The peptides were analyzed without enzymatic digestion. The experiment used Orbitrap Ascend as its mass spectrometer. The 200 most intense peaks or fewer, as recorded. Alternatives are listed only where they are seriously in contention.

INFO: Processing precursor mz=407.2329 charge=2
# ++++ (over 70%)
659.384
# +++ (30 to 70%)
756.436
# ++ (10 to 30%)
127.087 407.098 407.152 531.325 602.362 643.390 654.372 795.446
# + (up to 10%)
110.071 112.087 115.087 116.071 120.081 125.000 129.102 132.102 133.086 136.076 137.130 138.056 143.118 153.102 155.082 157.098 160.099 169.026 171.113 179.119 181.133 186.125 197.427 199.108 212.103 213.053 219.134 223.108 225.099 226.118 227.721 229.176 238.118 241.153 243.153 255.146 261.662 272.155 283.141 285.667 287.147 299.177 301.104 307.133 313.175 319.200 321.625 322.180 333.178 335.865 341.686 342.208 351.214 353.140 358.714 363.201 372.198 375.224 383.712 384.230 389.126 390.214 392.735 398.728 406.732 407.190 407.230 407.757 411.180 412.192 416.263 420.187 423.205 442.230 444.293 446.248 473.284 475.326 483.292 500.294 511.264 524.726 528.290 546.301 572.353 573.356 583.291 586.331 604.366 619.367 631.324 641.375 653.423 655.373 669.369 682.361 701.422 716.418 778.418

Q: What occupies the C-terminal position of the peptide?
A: Leucine or isoleucine (L/I).

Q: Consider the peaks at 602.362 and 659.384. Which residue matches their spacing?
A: The spacing comes out at 57.022. That corresponds to glycine (G), residue mass 57.021.

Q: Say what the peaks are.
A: 132.102 = y1 +L, 444.293 = y4 +RGV, 531.325 = y5 +S, 602.362 = y6 +A, 659.384 = y7 +G, 756.436 = y8 +P, 155.082 = b2 +GP, 212.103 = b3 +G, 283.141 = b4 +A, 583.291 = b7 +SRG, 682.361 = b8 +V, 341.686 = b8²⁺, 641.375 = y7-H2O, 127.087 = a2, 255.146 = a4, 654.372 = a8, 407.230 = p²⁺, 129.102 = internal GV-CO, 157.098 = internal GV, 226.118 = internal PGA, 372.198 = internal GASR, 112.087 = Imm-R-NH3, 655.373 = a8 M+1

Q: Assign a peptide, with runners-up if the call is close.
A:
- GPGASRGVL | high